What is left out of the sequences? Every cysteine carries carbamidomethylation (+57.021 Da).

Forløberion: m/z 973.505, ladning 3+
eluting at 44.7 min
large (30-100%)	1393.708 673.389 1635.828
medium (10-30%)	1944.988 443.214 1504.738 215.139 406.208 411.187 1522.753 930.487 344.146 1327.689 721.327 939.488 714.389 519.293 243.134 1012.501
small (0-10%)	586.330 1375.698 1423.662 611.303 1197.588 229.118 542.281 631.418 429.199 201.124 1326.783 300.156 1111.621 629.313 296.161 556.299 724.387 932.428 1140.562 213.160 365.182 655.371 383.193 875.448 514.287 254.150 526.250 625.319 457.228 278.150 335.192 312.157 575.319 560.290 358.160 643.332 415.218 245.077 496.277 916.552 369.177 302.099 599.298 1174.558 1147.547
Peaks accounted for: 201.124 [LS internal], 213.160 [IV internal], 215.139 [a2], 229.118 [DL internal], 243.134 [b2], 245.077 [DE internal], 254.150 [PVG internal], 296.161 [b3-H2O], 300.156 [LAD internal], 335.192 [y3], 344.146 [VDE internal], 383.193 [EPVG internal], 411.187 [b4-H2O], 415.218 [SIVD internal], 429.199 [b4], 443.214 [VDEV internal], 457.228 [IVDE internal], 514.287 [a5], 542.281 [b5], 599.298 [y12 2+], 611.303 [b6-H2O], 629.313 [b6], 655.371 [y6-H2O], 673.389 [y6], 724.387 [b7-H2O], 875.448 [y8], 930.487 [y27 3+], 1012.501 [y9], 1140.562 [y11], 1197.588 [y12], 1375.698 [y14-H2O], 1393.708 [y14], 1504.738 [y15-H2O], 1522.753 [y15], 1635.828 [y16], 1944.988 [y19-H2O]
Leading candidate: ELADLSIVDEVVLEPVGGAHSDPIQTSK (good, 90%)
Monoisotopic mass: 2917.4920 Da; Explained intensity: 71%; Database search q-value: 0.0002; Protein: acetyl-CoA carboxytransferase (LOC112274477, A0A2K1IQQ1); Order taken from the database: A3-D4, I7-V12, P15-V16, G18-A19, S21-D22, P23-Q25, T26-K28

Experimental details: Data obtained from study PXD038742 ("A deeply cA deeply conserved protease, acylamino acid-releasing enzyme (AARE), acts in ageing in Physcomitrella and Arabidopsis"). Sample details: organism: Physcomitrella patens. Digestion: trypsin. Instrument for these spectra: Q Exactive.